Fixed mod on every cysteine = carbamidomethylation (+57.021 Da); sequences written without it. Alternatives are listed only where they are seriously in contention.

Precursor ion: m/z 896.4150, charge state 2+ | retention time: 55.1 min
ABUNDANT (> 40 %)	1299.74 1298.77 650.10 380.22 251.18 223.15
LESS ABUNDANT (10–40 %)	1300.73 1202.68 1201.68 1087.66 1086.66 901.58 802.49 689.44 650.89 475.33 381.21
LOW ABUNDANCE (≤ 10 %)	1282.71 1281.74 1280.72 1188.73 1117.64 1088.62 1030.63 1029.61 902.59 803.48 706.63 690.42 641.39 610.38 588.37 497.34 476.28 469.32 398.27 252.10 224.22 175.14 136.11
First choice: ESEEEASSDLENALIR
Probability correct: 90%
Modifications: none; Intensity explained: 6%; Precursor neutral mass: 1790.815 Da; Order not fixed by the main ion series: E1-E4, S8-I15
Assigned peaks:
| m/z | ion |
|---|---|
| 175.14 | y1 |
| 1030.63 | y9 |
| 1117.64 | y10 |
| 1188.73 | y11 |
| 475.33 | b4 |
| 476.28 | b4 iso1 |

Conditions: This one is from Exaiptasia diaphana. Conditions of this sample: material: host tissue fraction (symbionts removed). Peptides were produced with trypsin as the protease. The mass spectrometer used was Orbitrap Fusion Lumos, with HCD as the fragmentation method. Fragments were measured at unit resolution, so match them within 0.5 m/z.